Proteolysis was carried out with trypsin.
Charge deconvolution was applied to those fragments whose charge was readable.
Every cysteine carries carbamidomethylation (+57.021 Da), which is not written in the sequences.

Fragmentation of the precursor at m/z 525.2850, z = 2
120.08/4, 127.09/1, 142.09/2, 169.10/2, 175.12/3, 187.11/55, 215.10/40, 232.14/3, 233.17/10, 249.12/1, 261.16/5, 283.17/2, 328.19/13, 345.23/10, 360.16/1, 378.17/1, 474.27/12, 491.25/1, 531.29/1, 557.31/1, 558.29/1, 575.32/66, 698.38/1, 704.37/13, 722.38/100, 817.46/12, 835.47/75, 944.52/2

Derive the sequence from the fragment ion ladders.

Neutral mass 1048.555 Da (precursor m/z 525.2850, 2+).

y series from the C-terminal end, starting value H2O + H+ (19.018):
y1 175.12: +156.10 = R
y2 232.14: +57.02 = G
y3 345.23: +113.09 = L/I
y4 474.27: +129.04 = E
y5 575.32: +101.05 = T
y6 722.38: +147.06 = F
y7 835.47: +113.09 = L/I
Beyond the last y ion, up to the whole peptide (MH+): 214.09 = maybe D + V; order not shown

b series, read from the N-terminus, beginning at a proton (1.007):
b2 215.10: +214.09 = maybe D + V; order not shown
b3 328.19: +113.09 = L/I

Putting the steps together: {214.09}LFTELGR. This is not a full sequence. Read L as L or I.

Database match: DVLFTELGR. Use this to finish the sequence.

- DV: calculated 214.095, observed 214.09
The peptide's calculated mass is 1048.555 Da.

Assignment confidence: almost certain
Assigned peaks:
  120.08 imm. F
  175.12 y1
  187.11 a2
  215.10 b2
  232.14 y2
  233.17 int. LF-CO
  249.12 int. FT
  261.16 int. LF
  328.19 b3
  345.23 y3
  360.16 int. FTE-H2O
  378.17 int. FTE
  474.27 y4
  491.25 int. LFTE
  557.31 y5-H2O
  558.29 b5-H2O
  575.32 y5
  704.37 y6-H2O
  722.38 y6
  817.46 y7-H2O
  835.47 y7